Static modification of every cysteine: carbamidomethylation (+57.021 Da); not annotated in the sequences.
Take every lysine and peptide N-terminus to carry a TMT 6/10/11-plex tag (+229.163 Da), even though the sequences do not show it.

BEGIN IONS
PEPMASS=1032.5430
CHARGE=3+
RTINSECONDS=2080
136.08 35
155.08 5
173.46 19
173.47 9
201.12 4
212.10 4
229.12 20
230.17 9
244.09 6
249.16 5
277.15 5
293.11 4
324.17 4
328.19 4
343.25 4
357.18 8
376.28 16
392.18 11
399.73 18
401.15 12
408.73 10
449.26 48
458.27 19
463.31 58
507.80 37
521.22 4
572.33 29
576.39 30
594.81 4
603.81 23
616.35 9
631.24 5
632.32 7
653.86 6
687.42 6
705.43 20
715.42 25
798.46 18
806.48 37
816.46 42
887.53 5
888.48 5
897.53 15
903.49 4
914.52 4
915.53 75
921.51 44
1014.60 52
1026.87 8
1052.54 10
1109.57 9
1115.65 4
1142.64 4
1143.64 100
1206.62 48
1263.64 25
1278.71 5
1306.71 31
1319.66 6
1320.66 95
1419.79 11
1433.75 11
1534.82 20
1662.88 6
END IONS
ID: LGSEVTVVEYLDQIGGPGMDTEISK, probability 99%
Elemental formula: C130[13C]8H225N29[15N]2O46S
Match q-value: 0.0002
From protein: Dihydrolipoamide dehydrogenase (CTHT_0048590, G0SB20)
Residues: 232-256
Species: Chaetomium thermophilum
Neutral mass: 3094.607 Da
Fragment matches: y1 376.28; y2 463.31; y3 576.39; y4 705.43; y5 806.48; y6 921.51; y7 1052.54; y8 1109.57; y9 1206.62; y9 2+ 603.81; y10 1263.64; y10 2+ 632.32; y11 1320.66; y12 1433.75; b1 343.25; b4 616.35; b5 715.42; b6 816.46; b7 915.53; b8 1014.60; b9 1143.64; b10 1306.71; b11 1419.79; b12 1534.82; b13 1662.88; y4-H2O 687.42; y6-H2O 903.49; y9-H2O 2+ 594.81; b6-H2O 798.46; b7-H2O 897.53; a7 887.53; a9 1115.65; a10 1278.71; prec-NH3 3+ 1026.87; internal GP 155.08; internal VT 201.12; internal GGP 212.10; internal EV 229.12; internal DQ 244.09; internal YL-CO 249.16; internal YL 277.15; internal EY 293.11; internal VVE 328.19; internal LDQ 357.18; internal VEY 392.18; internal PGMD 401.15; internal EYLD 521.22; internal PGMDTE 631.24; immonium Y 136.08; whole tag 230.17

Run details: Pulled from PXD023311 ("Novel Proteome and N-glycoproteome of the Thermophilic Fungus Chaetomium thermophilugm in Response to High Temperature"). Organism: Thermochaetoides thermophila. Conditions of this sample: strain: CGMCC 3.17990; material: mycelium; medium: CCM medium; time: 3 days growth; temperature: 30, 50 and 55 °C mixed in one TMT set; fraction: 15. Protease for the digest: trypsin. For these measurements the instrument was Q Exactive Plus and fragmentation was done by HCD.